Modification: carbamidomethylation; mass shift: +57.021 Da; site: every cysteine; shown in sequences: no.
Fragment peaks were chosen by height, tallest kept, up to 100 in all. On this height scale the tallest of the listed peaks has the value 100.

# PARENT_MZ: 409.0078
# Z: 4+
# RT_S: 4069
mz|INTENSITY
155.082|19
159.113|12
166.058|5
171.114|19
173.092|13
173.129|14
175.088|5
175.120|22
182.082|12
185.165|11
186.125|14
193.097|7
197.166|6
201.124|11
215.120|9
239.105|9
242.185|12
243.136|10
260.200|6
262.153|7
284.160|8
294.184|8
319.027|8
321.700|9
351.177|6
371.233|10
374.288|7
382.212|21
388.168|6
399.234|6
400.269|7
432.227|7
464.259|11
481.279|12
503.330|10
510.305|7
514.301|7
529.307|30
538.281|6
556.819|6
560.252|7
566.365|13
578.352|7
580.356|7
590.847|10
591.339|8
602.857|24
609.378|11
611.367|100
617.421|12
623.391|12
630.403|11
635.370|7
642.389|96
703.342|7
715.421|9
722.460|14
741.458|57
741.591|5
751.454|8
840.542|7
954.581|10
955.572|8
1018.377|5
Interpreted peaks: 400.269 y3 +RPK, 529.307 y4 +E, 642.389 y5 +L, 321.700 y5 2+, 741.458 y6 +V, 371.233 y6 2+, 840.542 y7 +V, 954.581 y8 +N, 611.367 y11 2+ +PGL, 171.114 b2 +GL, 566.365 b6, 602.857 y11-NH3 2+, 155.082 internal PG, 242.185 internal LK, 243.136 internal LE, 399.234 internal LER, 481.279 internal PGLNV
What it could be: {"GLLKPGLNVVLERPK": "99%"}
Theoretical neutral mass: 1632.0087 Da | Intensity explained: 51% | Bonds covered: 9 of 14 | Protein match: EBNA1 binding protein 2 (Ebna1bp2, G3HFH8) | Protein's organism: Cricetulus griseus | Neutral mass: 1632.002 Da | Stretches of unproven order: G1-L2, L3-K4, P5-G6, R13-K15

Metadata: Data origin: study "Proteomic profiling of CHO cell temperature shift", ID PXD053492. Sample origin: Cricetulus griseus. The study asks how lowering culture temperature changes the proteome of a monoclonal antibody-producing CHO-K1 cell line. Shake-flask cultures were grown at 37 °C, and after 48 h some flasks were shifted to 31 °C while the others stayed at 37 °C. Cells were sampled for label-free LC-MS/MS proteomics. Conditions of this sample: strain: CHO-K1 (monoclonal antibody producing); material: cells; medium: SFM-II; treatment: 37 °C (no shift). Proteins were proteolysed with trypsin. Instrument: Orbitrap Eclipse; fragmentation: HCD.